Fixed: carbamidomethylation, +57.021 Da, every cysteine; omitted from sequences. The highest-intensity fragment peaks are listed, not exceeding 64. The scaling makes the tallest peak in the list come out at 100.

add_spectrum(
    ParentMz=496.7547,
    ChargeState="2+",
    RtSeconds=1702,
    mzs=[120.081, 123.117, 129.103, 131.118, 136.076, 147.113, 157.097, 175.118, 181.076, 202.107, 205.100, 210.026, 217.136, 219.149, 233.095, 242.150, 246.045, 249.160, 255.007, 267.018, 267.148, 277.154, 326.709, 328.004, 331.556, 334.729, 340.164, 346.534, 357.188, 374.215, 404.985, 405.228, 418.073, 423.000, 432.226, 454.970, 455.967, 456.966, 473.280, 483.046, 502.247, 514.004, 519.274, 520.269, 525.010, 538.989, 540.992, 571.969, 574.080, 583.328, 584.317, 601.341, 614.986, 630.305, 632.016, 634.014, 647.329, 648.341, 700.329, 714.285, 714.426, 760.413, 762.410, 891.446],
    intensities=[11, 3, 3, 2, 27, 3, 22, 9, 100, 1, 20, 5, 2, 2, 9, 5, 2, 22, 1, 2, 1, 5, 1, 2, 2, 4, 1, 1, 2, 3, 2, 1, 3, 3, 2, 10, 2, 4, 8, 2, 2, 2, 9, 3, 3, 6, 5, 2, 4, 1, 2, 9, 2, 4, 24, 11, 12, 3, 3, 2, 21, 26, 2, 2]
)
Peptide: TMLQNMVR
Estimated probability: 99%
Other possibilities: nothing close
PTMs: none
Formula: C40H73N13O12S2
Monoisotopic mass: 991.4943 Da
Mass error: +0.5 ppm
Explained intensity: 20%
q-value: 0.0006
Source protein: Altronate dehydratase (uxaA, P42604)
Location: 178-185
Protein's organism: Escherichia coli
Measured neutral mass: 991.495 Da
Residues the ladder does not order: M6-V7
Identified fragments:
175.118 y1
405.228 y3
519.274 y4
647.329 y5
760.413 y6
891.446 y7
233.095 b2
502.247 y4-NH3
630.305 y5-NH3
205.100 a2

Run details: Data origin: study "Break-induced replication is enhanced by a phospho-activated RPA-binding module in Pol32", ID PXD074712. The study's record names Escherichia coli and Saccharomyces cerevisiae. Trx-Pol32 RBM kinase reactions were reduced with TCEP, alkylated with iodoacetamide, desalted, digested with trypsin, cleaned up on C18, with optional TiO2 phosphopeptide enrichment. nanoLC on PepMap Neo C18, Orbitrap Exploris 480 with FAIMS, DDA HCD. Conditions of this sample: material: recombinant Trx-Pol32 RBM (aa 248-264) fusion protein expressed in E. coli; treatment: in vitro kinase reaction with TAP-tagged Cdc7. The digest was prepared with trypsin. The spectra come from Orbitrap Exploris 480, and fragmentation was by HCD.